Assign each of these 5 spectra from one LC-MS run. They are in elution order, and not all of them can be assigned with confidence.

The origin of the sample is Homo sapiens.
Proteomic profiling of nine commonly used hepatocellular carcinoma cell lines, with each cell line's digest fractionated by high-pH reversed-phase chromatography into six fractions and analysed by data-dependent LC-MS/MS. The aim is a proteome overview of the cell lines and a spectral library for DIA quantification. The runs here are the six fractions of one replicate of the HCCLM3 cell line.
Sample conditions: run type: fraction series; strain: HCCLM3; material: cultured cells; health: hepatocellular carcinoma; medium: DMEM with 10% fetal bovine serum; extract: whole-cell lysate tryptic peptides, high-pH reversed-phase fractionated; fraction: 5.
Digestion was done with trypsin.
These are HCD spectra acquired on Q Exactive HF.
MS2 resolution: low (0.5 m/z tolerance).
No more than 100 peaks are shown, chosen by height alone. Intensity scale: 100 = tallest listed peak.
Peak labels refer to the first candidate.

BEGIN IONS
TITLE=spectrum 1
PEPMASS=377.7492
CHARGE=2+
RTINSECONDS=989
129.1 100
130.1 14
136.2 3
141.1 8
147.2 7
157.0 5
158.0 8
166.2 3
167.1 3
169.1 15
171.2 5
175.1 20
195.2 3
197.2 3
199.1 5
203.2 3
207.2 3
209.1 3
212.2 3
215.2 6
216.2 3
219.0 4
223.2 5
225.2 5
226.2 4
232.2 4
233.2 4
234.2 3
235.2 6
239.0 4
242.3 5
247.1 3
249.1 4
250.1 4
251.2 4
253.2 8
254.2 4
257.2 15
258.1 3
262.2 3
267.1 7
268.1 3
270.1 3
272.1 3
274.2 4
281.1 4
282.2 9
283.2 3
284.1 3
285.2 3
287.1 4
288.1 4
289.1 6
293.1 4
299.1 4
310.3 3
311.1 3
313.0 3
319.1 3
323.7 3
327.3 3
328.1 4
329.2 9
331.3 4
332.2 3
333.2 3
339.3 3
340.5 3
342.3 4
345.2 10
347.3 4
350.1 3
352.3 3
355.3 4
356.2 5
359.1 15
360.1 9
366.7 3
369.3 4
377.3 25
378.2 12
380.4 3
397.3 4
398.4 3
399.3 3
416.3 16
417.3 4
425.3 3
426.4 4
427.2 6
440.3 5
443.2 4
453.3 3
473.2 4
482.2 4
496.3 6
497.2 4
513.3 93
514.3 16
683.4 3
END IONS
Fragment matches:
mz,ion
147.2,y1 +K
416.3,y3 +LR
513.3,y4 +P
257.2,y4^2+
129.1,b2 +GA
417.3,y3 13C
514.3,y4 13C
Putative peptide: GAIPLRK
ID confidence: 30%
Could also be: LKPALGR 25%
The evidence is split between these peptides.

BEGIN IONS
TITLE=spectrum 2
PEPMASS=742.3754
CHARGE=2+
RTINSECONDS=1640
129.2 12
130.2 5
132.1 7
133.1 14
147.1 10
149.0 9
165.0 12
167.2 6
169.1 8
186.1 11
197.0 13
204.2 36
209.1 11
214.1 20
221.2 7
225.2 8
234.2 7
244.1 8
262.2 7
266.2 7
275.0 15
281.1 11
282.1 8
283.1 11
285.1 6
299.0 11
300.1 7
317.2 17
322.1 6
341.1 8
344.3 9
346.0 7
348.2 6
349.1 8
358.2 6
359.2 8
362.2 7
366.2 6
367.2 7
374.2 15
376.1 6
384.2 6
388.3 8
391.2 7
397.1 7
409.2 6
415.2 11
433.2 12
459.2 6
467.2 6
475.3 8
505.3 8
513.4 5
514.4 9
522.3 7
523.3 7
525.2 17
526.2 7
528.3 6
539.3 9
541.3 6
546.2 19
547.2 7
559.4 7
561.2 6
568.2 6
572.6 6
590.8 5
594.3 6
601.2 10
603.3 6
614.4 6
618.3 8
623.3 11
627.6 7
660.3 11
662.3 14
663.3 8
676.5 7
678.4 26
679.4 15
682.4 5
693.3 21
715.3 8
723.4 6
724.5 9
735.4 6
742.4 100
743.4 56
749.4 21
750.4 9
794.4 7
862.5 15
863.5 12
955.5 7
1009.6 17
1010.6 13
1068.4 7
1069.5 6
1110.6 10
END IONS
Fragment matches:
mz,ion
147.1,y1 +K
204.2,y2 +G
317.2,y3 +I
388.3,y4 +A
525.2,y5 +H
662.3,y6 +H
749.4,y7 +S
862.5,y8 +I
1009.6,y9 +F
505.3,y9^2+
1110.6,y10 +T
693.3,y12^2+ +NC[Carbamidomethyl]
214.1,b2 +VN
374.2,b3 +C[Carbamidomethyl]
475.3,b4 +T
735.4,b6 +FI
197.0,b2-NH3
594.3,a5
186.1,a2 or y2-H2O
526.2,y5 13C
663.3,y6 13C
750.4,y7 13C
1010.6,y9 13C
Putative peptide: VNC[Carbamidomethyl]TFISHHAIGK
ID confidence: 99%
Elemental formula: C65H102N20O18S; Mass error: -2.6 ppm; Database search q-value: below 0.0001; Source protein: Microtubule-associated tumor suppressor 1 (MTUS1, Q9ULD2); Taxon: Homo sapiens

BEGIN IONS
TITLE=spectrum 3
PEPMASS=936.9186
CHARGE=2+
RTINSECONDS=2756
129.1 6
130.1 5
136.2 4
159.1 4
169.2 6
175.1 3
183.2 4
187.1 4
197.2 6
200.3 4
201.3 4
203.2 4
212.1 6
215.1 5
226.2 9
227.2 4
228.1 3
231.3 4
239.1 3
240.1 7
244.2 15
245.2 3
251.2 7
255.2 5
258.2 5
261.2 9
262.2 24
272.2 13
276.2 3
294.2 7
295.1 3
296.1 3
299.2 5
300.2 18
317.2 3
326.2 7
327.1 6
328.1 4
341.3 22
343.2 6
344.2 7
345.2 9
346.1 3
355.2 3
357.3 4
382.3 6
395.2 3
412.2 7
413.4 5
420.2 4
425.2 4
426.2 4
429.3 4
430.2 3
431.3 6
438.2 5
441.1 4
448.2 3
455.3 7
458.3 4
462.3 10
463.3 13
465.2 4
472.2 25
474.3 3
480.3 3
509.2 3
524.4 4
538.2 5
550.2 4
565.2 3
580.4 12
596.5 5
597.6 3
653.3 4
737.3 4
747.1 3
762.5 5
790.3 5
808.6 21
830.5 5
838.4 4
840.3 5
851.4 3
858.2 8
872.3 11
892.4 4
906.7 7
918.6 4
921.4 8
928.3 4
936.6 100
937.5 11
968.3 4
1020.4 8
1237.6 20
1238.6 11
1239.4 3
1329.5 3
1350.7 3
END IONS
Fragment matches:
mz,ion
261.2,y2 +NK
472.2,y4 +PN
1020.4,y9
1329.5,y12 +HTA
300.2,b2 +WL
431.3,b3 +M
968.3,b8
129.1,y1-H2O
357.3,y3-H2O
272.2,a2
653.3,a5
Putative peptide: WLMLHTADSAC[Carbamidomethyl]DPNNK
ID confidence: 60%
Could also be: ITENIGC[Carbamidomethyl]VM[Oxidation]TGMTADSR as its M+1 isotope 35%
The evidence is split between these peptides.

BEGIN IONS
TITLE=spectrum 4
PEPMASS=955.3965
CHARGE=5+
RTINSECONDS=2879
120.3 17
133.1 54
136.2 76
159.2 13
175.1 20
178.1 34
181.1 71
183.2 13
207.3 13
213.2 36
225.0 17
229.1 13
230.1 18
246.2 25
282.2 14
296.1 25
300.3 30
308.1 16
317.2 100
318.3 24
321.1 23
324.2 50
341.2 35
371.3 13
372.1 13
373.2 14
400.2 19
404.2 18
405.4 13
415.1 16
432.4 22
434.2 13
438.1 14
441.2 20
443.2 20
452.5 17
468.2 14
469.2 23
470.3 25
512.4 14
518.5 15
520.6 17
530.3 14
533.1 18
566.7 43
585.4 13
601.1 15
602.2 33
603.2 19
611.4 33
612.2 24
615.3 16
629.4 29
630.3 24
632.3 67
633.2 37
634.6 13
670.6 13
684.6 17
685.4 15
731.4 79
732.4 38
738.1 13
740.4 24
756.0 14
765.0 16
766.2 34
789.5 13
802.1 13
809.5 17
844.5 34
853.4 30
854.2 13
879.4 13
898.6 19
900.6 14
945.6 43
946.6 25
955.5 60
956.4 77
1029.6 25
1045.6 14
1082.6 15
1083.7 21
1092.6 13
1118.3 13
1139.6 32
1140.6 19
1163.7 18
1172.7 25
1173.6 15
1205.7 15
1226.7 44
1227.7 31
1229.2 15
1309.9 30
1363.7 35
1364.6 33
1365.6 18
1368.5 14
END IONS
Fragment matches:
mz,ion
175.1,y1 +R
246.2,y2 +A
317.2,y3 +A
159.2,y3^2+
632.3,y6 +SLD
731.4,y7 +V
844.5,y8 +I
945.6,y9 +T
1082.6,y10 +H
1139.6,y11 +G
1226.7,y12 +S
1363.7,y13 +H
1092.6,y19^2+
1172.7,y20^2+ +C[Carbamidomethyl]
1229.2,y21^2+ +I
324.2,b2 +YC[Carbamidomethyl]
766.2,b6
853.4,b7 +S
611.4,b11^2+
1368.5,b12 +F
765.0,b13^2+ +C[Carbamidomethyl]
229.1,y2-NH3
415.1,y4-NH3
615.3,y6-NH3
296.1,a2
732.4,y7 13C
854.2,b7 13C
946.6,y9 13C
1140.6,y11 13C
1227.7,y12 13C
1364.6,y13 13C
Putative peptide: YC[Carbamidomethyl]PAHHSPLSAFC[Carbamidomethyl]C[Carbamidomethyl]PDQQC[Carbamidomethyl]IC[Carbamidomethyl]QDC[Carbamidomethyl]C[Carbamidomethyl]QEHSGHTIVSLDAAR
ID confidence: 99%
Elemental formula: C194H294N62O66S7; Mass error: -2.9 ppm; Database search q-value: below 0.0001; Source protein: Tripartite motif-containing protein 16 (TRIM16, O95361); Taxon: Homo sapiens

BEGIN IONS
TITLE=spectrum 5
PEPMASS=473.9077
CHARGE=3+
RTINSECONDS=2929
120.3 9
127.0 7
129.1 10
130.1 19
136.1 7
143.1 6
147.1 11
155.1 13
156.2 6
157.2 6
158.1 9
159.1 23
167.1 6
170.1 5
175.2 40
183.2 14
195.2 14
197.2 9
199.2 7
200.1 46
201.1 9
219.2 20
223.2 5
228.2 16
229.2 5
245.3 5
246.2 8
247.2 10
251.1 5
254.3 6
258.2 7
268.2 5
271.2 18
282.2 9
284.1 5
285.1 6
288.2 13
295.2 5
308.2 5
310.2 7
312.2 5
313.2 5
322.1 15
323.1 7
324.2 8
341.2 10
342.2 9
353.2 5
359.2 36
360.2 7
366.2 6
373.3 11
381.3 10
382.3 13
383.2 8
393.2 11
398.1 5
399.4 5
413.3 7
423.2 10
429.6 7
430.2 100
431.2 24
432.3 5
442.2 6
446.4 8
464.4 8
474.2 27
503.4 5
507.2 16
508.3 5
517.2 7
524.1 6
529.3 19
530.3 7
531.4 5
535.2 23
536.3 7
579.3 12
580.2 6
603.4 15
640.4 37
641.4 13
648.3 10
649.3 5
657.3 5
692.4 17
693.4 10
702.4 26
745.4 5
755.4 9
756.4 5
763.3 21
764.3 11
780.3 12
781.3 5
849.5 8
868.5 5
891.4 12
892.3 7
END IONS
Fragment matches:
mz,ion
147.1,y1 +K
129.1,b2 +GA
258.2,b3 +E
430.2,b5 +GD
692.4,b7 +VY
446.4,b9^2+ or y8^2+
529.3,y5 or b6
891.4,b9 or y8
136.1,immonium Y
431.2,b5 13C
693.4,b7 13C
Putative peptide: GAEGDVYKAPTPSK
ID confidence: 90%
Elemental formula: C62H98N16O22; Mass error: -2.0 ppm; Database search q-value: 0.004; Source protein: Doublecortin domain-containing protein 2C (DCDC2C, A8MYV0); Taxon: Homo sapiens